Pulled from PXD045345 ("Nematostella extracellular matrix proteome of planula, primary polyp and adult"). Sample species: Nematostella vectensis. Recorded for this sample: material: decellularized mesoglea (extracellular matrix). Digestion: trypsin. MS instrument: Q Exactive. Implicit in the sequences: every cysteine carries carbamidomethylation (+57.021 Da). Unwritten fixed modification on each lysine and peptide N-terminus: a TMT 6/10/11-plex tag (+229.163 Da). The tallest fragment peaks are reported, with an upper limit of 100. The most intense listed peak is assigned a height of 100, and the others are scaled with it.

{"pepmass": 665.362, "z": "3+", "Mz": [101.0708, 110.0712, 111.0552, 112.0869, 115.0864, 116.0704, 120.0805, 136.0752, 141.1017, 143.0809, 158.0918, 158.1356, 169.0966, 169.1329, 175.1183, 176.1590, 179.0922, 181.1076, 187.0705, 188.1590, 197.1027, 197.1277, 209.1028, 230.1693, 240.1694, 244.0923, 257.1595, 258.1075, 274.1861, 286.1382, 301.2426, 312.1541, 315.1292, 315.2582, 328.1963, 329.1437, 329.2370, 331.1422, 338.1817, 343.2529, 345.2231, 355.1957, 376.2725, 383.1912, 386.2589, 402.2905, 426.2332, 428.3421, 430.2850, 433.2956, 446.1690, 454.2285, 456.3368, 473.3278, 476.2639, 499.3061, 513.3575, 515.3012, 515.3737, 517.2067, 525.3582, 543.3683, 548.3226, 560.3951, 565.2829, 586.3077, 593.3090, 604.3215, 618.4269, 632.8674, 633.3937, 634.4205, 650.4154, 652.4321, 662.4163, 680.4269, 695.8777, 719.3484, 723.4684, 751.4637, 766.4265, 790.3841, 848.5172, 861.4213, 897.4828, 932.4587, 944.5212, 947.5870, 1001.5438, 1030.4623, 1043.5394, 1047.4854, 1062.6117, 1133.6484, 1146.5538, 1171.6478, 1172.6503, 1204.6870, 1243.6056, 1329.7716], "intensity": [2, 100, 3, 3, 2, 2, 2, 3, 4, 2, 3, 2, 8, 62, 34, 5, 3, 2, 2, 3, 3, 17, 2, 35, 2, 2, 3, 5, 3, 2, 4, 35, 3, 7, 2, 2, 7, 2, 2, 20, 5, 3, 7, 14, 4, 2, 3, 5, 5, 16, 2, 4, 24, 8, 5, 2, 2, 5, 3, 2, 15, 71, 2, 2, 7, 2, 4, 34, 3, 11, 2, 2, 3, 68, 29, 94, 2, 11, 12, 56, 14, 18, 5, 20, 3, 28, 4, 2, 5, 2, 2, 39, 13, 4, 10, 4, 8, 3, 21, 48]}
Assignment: LISHAPVDAAADQMAVR
Conf.: 0.99
Not ruled out: none in contention
Mods: only the fixed ones
Molecular formula: C83[13C]4H145N24[15N]O26S
Monoisotopic mass: 1993.0618 Da
Intensity explained: 81%
Backbone bonds with an ion: 16 of 16
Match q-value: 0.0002
Protein match: Bifunctional lysine-specific demethylase and histidyl-hydroxylase (NEMVEDRAFT_v1g187706, A7SAW1)
Position in protein: 71-87
Organism: Nematostella vectensis
Observed mass: 1993.064 Da
Peak assignments:
* 175.12 = y1
* 274.19 = y2
* 345.22 = y3
* 476.26 = y4
* 604.32 = y5
* 719.35 = y6
* 790.38 = y7
* 861.42 = y8
* 932.46 = y9
* 1047.49 = y10
* 1146.55 = y11
* 1243.61 = y12
* 343.25 = b1
* 456.34 = b2
* 543.37 = b3
* 680.43 = b4
* 751.46 = b5
* 848.52 = b6
* 947.59 = b7
* 1062.61 = b8
* 1133.65 = b9
* 1204.69 = b10
* 695.88 = b12++
* 158.09 = y1-NH3
* 257.16 = y2-NH3
* 328.20 = y3-NH3
* 1030.46 = y10-NH3
* 525.36 = b3-H2O
* 662.42 = b4-H2O
* 315.26 = a1
* 428.34 = a2
* 515.37 = a3
* 652.43 = a4
* 723.47 = a5
* 115.09 = internal AA-CO
* 141.10 = internal AP-CO
* 143.08 = internal AA
* 169.10 = internal AP
* 169.13 = internal PV-CO
* 181.11 = internal HA-CO
* 187.07 = internal DA
* 197.13 = internal PV
* 209.10 = internal HA
* 244.09 = internal DQ
* 258.11 = internal DAA
* 286.14 = internal VDA
* 312.15 = internal PVD
* 315.13 = internal ADQ
* 329.14 = internal DAAA
* 331.14 = internal QMA
* 338.18 = internal ISH
* 383.19 = internal APVD
* 446.17 = internal ADQM
* 454.23 = internal PVDAA
* 101.07 = immonium Q
* 110.07 = immonium H
* 112.09 = immonium R-NH3
* 230.17 = intact tag